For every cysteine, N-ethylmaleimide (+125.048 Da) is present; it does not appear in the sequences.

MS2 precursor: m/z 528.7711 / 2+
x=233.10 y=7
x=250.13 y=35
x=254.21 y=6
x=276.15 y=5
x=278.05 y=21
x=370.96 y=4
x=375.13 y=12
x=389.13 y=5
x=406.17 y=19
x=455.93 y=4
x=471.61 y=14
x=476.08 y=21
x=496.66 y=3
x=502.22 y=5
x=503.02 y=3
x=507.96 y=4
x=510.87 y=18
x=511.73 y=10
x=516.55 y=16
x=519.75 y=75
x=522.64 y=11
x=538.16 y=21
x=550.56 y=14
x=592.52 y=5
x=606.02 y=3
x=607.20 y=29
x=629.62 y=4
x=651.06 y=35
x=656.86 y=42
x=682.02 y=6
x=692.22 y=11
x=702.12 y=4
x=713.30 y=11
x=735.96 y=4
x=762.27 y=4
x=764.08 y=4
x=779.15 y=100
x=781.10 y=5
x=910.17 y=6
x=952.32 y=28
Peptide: NYQLYVEK
Probability correct: 0.99
Close rivals: nothing close
Elemental formula: C49H73N11O15; Calculated monoisotopic mass: 1055.5288 Da; Share of listed intensity explained: 59%; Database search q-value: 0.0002; Order not fixed by the main ion series: none
Ion assignments: {"a2+": 250.13, "y2+": 276.15, "b2+": 278.05, "y3+": 375.13, "b3-NH3+": 389.13, "b3+": 406.17, "y7++": 471.61, "b4-NH3+": 502.22, "precursor-H2O++": 519.75, "y4+": 538.16, "y5+": 651.06, "b5+": 682.02, "y6-NH3+": 762.27, "b6-NH3+": 764.08, "y6+": 779.15, "b6+": 781.10, "b7+": 910.17}

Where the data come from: Digested with trypsin. Mass spectrometer: Orbitrap Fusion Lumos. Fragmentation method: CID. Fragments were measured at unit resolution, so match them within 0.5 m/z.